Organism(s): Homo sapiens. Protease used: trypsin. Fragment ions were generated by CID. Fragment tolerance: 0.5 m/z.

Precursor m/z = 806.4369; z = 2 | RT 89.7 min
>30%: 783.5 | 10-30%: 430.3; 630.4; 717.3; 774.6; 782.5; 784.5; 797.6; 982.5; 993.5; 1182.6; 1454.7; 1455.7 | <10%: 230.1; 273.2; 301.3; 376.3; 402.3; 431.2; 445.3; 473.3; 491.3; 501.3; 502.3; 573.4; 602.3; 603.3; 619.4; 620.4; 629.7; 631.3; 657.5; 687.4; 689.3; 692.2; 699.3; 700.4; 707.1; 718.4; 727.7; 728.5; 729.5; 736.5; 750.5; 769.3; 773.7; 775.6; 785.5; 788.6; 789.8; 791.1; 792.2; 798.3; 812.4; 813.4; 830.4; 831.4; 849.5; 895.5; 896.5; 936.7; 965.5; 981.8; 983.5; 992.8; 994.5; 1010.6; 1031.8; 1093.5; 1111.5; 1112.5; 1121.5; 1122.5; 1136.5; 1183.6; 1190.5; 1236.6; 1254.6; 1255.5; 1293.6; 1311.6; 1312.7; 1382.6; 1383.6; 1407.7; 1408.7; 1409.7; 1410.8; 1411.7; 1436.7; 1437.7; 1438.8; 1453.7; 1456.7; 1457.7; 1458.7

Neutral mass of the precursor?
1610.859 Da [(m/z − 1.00728) × 2].

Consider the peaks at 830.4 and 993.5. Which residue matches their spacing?
Delta = 163.1; match: tyrosine (Y) (residue mass 163.1).

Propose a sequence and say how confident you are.
(tmt)-AEAESLYQS(fo)K(tmt)
Confidence in the match: very likely, 90%

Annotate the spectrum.
b1	301.3
y1	376.3
a2	402.3
b2	430.3
b2 isotope	431.2
y2	491.3
b3	501.3
b3 isotope	502.3
y3	619.4
y3 isotope	620.4
b4	630.4
b4 isotope	631.3
a5	689.3
b5-H2O	699.3
b5-H2O isotope	700.4
b5	717.3
b5 isotope	718.4
y4	782.5
precursor-H2O²⁺	797.6
b6-H2O	812.4
b6-H2O isotope	813.4
b6	830.4
b6 isotope	831.4
y5	895.5
y5 isotope	896.5
y6	982.5
y6 isotope	983.5
b7	993.5
b7 isotope	994.5
y7	1111.5
y7 isotope	1112.5
b8	1121.5
b8 isotope	1122.5
y8	1182.6
y8 isotope	1183.6
b9	1236.6
y9	1311.6
y9 isotope	1312.7